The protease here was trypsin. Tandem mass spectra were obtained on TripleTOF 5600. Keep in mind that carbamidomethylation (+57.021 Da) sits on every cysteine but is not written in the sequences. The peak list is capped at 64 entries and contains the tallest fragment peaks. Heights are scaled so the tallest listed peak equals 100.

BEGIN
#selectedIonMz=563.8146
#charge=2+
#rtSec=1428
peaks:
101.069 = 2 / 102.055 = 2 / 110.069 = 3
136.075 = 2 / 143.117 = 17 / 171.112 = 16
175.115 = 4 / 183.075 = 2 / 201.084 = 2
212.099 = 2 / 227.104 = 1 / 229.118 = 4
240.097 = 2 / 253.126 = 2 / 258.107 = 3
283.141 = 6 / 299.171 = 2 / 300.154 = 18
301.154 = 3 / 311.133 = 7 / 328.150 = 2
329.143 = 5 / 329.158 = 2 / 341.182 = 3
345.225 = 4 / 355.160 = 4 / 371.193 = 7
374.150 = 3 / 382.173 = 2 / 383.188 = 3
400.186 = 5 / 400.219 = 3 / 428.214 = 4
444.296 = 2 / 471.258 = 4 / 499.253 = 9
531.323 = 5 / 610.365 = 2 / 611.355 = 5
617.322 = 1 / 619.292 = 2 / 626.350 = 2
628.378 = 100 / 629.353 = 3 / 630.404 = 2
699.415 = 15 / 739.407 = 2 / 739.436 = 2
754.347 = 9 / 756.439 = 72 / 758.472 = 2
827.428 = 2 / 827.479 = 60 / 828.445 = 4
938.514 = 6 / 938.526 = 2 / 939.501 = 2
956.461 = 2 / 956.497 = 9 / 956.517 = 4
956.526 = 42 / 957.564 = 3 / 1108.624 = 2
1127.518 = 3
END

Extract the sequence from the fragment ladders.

Precursor at m/z 563.8146 and 2+, hence neutral mass 1125.615 Da.

y-ion series, C-terminus onward, starting at 19.018 (water plus a proton):
y1 175.115: +156.097 = R
y3 345.225: +170.110 = tentatively A + V, or G + L/I, order unknown
y4 444.296: +99.071 = V
y5 531.323: +87.027 = S
y6 628.378: +97.055 = P
y7 699.415: +71.037 = A
y8 756.439: +57.024 = G
y9 827.479: +71.040 = A
y10 956.517: +129.038 = E
From the final y ion to the whole peptide (MH+): 170.10 = tentatively A + V, or G + L/I, order unknown

Take a proton (1.007) as the start and read the b series from the N-terminus:
b2 171.112: +170.105 = tentatively A + V, or G + L/I, order unknown
b3 300.154: +129.042 = E
b4 371.193: +71.039 = A
b5 428.214: +57.021 = G
b6 499.253: +71.039 = A

Reading, N- to C-terminus: [gap 170.105]EAGAPSV[gap 170.110]R (unresolved stretches are given as masses).

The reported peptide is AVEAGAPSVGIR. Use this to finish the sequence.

170.105 = AV (calculated 170.106)
170.110 = GI (calculated 170.106)
Peptide mass: 1125.614 Da (calculated).

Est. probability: 99%
Interpreted peaks: 102.055 Imm-E | 143.117 a2+ | 171.112 b2+ | 175.115 y1+ | 229.118 int. VE | 240.097 int. EAG-H2O | 258.107 int. EAG | 300.154 b3+ | 329.143 int. EAGA | 341.182 int. PSVG | 345.225 y3+ | 371.193 b4+ | 400.219 a5+ | 428.214 b5+ | 444.296 y4+ | 471.258 a6+ | 499.253 b6+ | 531.323 y5+ | 610.365 y6-H2O+ | 611.355 y6-NH3+ | 628.378 y6+ | 699.415 y7+ | 739.407 y8-NH3+ | 756.439 y8+ | 827.479 y9+ | 938.514 y10-H2O+ | 939.501 y10-NH3+ | 956.517 y10+